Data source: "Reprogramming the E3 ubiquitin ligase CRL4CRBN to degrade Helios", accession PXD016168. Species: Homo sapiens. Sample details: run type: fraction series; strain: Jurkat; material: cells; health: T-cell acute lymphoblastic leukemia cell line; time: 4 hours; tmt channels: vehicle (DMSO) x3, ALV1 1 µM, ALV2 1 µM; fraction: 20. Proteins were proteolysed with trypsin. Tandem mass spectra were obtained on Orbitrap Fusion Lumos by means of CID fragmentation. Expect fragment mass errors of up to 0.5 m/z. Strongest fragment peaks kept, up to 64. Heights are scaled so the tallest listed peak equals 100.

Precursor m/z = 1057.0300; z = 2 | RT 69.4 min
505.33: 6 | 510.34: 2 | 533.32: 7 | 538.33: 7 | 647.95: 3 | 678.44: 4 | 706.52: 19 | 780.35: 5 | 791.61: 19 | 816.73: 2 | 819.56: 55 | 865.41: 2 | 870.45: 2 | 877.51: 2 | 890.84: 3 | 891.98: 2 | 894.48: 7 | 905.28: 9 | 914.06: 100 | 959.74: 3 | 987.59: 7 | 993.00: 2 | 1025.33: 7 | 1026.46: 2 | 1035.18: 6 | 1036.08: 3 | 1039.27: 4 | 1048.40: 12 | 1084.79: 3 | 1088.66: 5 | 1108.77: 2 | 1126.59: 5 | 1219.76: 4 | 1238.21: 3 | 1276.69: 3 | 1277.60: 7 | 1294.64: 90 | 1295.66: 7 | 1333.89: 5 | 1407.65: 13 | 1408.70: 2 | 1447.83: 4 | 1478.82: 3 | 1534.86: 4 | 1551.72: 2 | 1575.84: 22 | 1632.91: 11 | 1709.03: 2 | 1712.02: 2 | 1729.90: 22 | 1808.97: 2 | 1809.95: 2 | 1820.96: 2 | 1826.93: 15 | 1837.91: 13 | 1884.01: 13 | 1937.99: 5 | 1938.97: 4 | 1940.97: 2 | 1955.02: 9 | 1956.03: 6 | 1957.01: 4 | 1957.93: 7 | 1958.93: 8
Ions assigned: a4 at 510.34, b4 at 538.33, y12²⁺ at 647.95, a6 at 678.44, b6 at 706.52, y7 at 780.35, a7 at 791.61, b7 at 819.56, y17²⁺ at 865.41, y8-NH3 at 877.51, y8 at 894.48, y18-H2O²⁺ at 905.28, y18²⁺ at 914.06, a9 at 959.74, b9 at 987.59, prec-H2O²⁺ at 1048.40, b10 at 1088.66, y10 at 1126.59, b11 at 1219.76, y12-H2O at 1276.69, y12-NH3 at 1277.60, y12 at 1294.64, y12 13C at 1295.66, b12 at 1333.89, y13 at 1407.65, y13 13C at 1408.70, b13 at 1447.83, y14 at 1478.82, b14 at 1534.86, y15 at 1575.84, y16 at 1632.91, b16 at 1709.03, y17-H2O at 1712.02, y17 at 1729.90, y18-H2O at 1808.97, b17-NH3 at 1820.96, y18 at 1826.93, b17 at 1837.91, b18 at 1938.97
Candidate: [TMT6plex]-GPPGPALPATMNNSSSETR
Posterior probability: 99%
Lower-ranked matches: none in contention
PTMs: a TMT 6/10/11-plex tag on the N-terminus; Theoretical neutral mass: 2112.0473 Da; Precursor error: -0.9 ppm; Matched intensity: 82%; Bond coverage: 16 of 18; Source protein: Condensin complex subunit 2 (NCAPH, Q15003); Neutral mass: 2112.045 Da